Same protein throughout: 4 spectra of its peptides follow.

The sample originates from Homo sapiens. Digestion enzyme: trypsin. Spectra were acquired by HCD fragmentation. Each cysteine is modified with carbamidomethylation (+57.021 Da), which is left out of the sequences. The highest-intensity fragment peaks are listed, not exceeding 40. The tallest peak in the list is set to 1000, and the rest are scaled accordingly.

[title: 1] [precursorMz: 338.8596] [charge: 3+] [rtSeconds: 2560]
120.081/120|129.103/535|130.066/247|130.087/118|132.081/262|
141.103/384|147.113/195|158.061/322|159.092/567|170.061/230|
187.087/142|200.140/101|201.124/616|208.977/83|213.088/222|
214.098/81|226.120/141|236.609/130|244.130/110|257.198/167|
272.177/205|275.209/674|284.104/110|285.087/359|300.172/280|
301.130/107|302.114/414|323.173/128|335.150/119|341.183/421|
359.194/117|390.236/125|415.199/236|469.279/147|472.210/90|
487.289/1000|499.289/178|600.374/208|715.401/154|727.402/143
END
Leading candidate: LWN[Deamidated]IPDKK
How sure: firm
Ions assigned:
| m/z | ion |
|---|---|
| 147.113 | y1 |
| 275.209 | y2 |
| 390.236 | y3 |
| 487.289 | y4 |
| 600.374 | y5 |
| 715.401 | y6 |
| 300.172 | b2 |
| 415.199 | b3 |
| 129.103 | y1-H2O |
| 130.087 | y1-NH3 |
| 257.198 | y2-H2O |
| 469.279 | y4-H2O |
| 272.177 | a2 |
| 341.183 | PDK internal |
| 159.092 | immonium W |

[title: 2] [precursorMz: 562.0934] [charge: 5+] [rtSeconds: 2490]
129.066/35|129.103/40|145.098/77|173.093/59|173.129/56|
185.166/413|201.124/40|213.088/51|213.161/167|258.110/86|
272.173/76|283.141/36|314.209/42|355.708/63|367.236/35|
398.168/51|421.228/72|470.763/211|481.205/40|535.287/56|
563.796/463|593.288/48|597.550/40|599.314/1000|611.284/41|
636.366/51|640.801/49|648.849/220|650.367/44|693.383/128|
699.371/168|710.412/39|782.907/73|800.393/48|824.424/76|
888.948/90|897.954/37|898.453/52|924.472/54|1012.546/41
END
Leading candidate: IVTAQENGKAPDGQTVAGEVMGPQRPR
How sure: firm
Ions assigned:
| m/z | ion |
|---|---|
| 272.173 | y2 |
| 710.412 | y6 |
| 355.708 | y6++ |
| 421.228 | y7++ |
| 470.763 | y8++ |
| 535.287 | y9++ |
| 563.796 | y10++ |
| 599.314 | y11++ |
| 648.849 | y12++ |
| 699.371 | y13++ |
| 897.954 | y17++ |
| 898.453 | y26+++ |
| 213.161 | b2 |
| 314.209 | b3 |
| 1012.546 | b10 |
| 636.366 | y5-NH3 |
| 693.383 | y6-NH3 |
| 824.424 | y7-NH3 |
| 782.907 | y15-H2O++ |
| 888.948 | y17-H2O++ |
| 367.236 | b4-H2O |
| 185.166 | a2 |
| 129.066 | AG internal |
| 145.098 | TA-CO internal |
| 173.093 | TA internal |
| 173.129 | VT-CO internal |
| 201.124 | VT internal |
| 213.088 | PD internal |
| 258.110 | QE internal |
| 283.141 | GPQ internal |
| 398.168 | PDGQ internal |

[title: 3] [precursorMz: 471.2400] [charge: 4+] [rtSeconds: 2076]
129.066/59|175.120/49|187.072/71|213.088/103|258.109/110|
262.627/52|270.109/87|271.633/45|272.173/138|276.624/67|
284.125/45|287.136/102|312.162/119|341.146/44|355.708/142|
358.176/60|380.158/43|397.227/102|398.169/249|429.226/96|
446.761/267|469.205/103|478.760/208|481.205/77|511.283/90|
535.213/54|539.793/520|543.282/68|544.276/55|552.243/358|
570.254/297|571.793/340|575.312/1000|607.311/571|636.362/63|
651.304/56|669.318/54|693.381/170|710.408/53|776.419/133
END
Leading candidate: APDGQTVAGEVM[Oxidation]GPQRPR
How sure: firm
Ions assigned:
| m/z | ion |
|---|---|
| 175.120 | y1 |
| 272.173 | y2 |
| 710.408 | y6 |
| 355.708 | y6++ |
| 429.226 | y7++ |
| 478.760 | y8++ |
| 543.282 | y9++ |
| 571.793 | y10++ |
| 607.311 | y11++ |
| 284.125 | b3 |
| 341.146 | b4 |
| 469.205 | b5 |
| 570.254 | b6 |
| 669.318 | b7 |
| 636.362 | y5-NH3 |
| 693.381 | y6-NH3 |
| 397.227 | y7-CH4SO++ |
| 446.761 | y8-CH4SO++ |
| 511.283 | y9-CH4SO++ |
| 539.793 | y10-CH4SO++ |
| 575.312 | y11-CH4SO++ |
| 552.243 | b6-H2O |
| 129.066 | AG internal |
| 187.072 | GE internal |
| 213.088 | PD internal |
| 258.109 | AGE internal |
| 270.109 | PDG internal |
| 287.136 | GQT internal |
| 398.169 | PDGQ internal |

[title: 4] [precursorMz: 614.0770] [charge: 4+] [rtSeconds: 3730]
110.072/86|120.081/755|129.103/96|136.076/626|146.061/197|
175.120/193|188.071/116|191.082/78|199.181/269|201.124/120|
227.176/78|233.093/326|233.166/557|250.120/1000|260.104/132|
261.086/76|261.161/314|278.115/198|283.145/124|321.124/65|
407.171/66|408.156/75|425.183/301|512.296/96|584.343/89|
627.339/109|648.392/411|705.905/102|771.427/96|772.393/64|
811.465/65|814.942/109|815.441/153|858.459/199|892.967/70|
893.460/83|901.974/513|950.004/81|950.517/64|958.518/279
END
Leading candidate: NYFLLSSSMDKTVRLWHISR
How sure: firm
Ions assigned:
| m/z | ion |
|---|---|
| 175.120 | y1 |
| 512.296 | y4 |
| 811.465 | y6 |
| 584.343 | y9++ |
| 648.392 | y10++ |
| 705.905 | y11++ |
| 771.427 | y12++ |
| 814.942 | y13++ |
| 858.459 | y14++ |
| 901.974 | y15++ |
| 958.518 | y16++ |
| 278.115 | b2 |
| 425.183 | b3 |
| 892.967 | y15-H2O++ |
| 893.460 | y15-NH3++ |
| 950.004 | y16-NH3++ |
| 260.104 | b2-H2O |
| 261.086 | b2-NH3 |
| 407.171 | b3-H2O |
| 408.156 | b3-NH3 |
| 250.120 | a2 |
| 199.181 | LL-CO internal |
| 201.124 | LS internal |
| 227.176 | LL internal |
| 233.166 | FL-CO internal |
| 261.161 | FL internal |
| 110.072 | immonium H |
| 120.081 | immonium F |
| 136.076 | immonium Y |
| 815.441 | y13++ M+1 |

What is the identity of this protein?
WD repeat-containing protein 44 (WDR44, Q5JSH3).

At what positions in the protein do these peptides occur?
IVTAQENGKAPDGQTVAGEVMGPQRPR (315-341), APDGQTVAGEVMGPQRPR (324-341), NYFLLSSSMDKTVRLWHISR (618-637), LWNIPDKK (674-681).

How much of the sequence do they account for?
55 out of 913 residues (6%).